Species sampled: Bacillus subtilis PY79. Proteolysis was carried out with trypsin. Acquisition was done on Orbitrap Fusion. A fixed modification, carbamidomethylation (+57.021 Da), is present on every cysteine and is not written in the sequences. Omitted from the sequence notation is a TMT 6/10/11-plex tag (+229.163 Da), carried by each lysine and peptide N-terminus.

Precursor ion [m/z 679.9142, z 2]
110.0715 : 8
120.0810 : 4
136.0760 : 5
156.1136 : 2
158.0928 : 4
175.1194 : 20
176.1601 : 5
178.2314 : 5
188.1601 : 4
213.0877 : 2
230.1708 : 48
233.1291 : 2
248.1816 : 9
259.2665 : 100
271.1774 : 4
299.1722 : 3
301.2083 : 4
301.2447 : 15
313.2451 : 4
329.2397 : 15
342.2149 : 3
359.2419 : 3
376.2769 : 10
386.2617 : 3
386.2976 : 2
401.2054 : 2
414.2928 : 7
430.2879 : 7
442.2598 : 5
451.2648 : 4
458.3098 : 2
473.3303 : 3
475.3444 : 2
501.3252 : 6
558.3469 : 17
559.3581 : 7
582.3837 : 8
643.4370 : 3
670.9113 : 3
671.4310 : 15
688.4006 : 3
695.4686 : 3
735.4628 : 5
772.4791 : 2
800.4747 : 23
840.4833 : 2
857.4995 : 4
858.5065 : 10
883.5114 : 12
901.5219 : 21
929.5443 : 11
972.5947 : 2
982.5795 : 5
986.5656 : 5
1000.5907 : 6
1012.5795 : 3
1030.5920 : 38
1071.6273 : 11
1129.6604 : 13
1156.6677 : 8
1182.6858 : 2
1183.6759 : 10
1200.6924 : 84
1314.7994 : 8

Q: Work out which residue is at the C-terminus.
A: R, arginine.

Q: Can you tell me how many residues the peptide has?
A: 11 amino acid residues.

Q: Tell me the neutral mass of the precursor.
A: Multiplying (m/z − 1.00728) by 2 gives a neutral mass of 1357.814 Da.

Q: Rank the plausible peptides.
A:
1. VTAGLETVAIR (prob. 0.99)

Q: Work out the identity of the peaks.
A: 230.1708 (cleaved tag), 1030.5920 (y(10)), 800.4747 (b(6)), 901.5219 (b(7)), 175.1194 (y(1)), 558.3469 (b(4)), 671.4310 (b(5)), 329.2397 (b(1)), 301.2447 (a(1)), 883.5114 (b(7)-H2O), 929.5443 (y(9)), 1071.6273 (b(9)), 858.5065 (y(8)), 559.3581 (y(5)), 430.2879 (b(2)), 501.3252 (b(3)), 1000.5907 (b(8)), 982.5795 (b(8)-H2O), 158.0928 (y(1)-NH3), 271.1774 (y(2)-NH3), 688.4006 (y(6)), 473.3303 (a(3)), 1012.5795 (y(10)-H2O), 643.4370 (a(5)), 342.2149 (y(3)-NH3), 670.9113 (p-H2O 2+), 359.2419 (y(3)), 458.3098 (y(4)), 401.2054 (int. GLET), 772.4791 (a(6)), 972.5947 (a(8))